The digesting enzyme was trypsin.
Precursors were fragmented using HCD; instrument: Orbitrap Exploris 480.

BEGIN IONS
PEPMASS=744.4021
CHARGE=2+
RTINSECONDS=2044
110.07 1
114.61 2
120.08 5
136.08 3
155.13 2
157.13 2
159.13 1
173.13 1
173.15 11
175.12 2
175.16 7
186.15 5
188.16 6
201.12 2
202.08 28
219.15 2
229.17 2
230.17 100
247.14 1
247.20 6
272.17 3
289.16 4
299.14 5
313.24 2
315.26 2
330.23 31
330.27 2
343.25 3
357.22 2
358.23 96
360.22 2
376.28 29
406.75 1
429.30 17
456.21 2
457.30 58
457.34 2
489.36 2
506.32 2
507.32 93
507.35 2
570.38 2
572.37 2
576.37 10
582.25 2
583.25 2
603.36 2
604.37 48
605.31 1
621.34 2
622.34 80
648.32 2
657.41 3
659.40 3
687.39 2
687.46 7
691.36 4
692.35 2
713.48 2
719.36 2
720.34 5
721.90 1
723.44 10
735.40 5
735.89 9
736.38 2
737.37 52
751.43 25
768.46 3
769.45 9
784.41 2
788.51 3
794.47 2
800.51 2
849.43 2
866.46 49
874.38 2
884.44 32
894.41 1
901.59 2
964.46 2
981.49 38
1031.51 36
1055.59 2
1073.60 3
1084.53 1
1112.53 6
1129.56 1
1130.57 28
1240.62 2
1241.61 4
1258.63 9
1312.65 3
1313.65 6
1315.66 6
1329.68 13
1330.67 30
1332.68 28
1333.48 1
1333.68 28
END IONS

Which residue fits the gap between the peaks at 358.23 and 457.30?
The peaks are 99.07 apart, matching valine (V) with residue mass 99.07.

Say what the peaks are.
376.28	y1
507.32	y2
622.34	y3
737.37	y4
884.44	y5
1031.51	y6
1130.57	y7
358.23	b1
457.30	b2
604.37	b3
751.43	b4
866.46	b5
981.49	b6
1112.53	b7
605.31	y3-NH3
719.36	y4-H2O
720.34	y4-NH3
849.43	b5-NH3
964.46	b6-NH3
330.23	a1
429.30	a2
576.37	a3
723.44	a4
1084.53	a7
735.40	parent-H2O++
735.89	parent-NH3++
219.15	internal-VF-CO
247.14	internal-VF
120.08	F immonium
230.17	tag ion

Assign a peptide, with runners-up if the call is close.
{"[+229.1629]-QVFFN[+0.9840]DMK[+229.1629]": "99%"}

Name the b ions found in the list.
b1, b2, b3, b4, b5, b6 and b7.

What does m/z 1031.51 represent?
m/z 1031.51 = y6; the last 6 residues (FFNDMK), charge 1+.

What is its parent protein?
Acyl-CoA dehydrogenase (AOB46_11040, A0A0N1KSR3, Chryseobacterium indologenes), residues 236 to 243 (other genes whose proteins hold it: 5).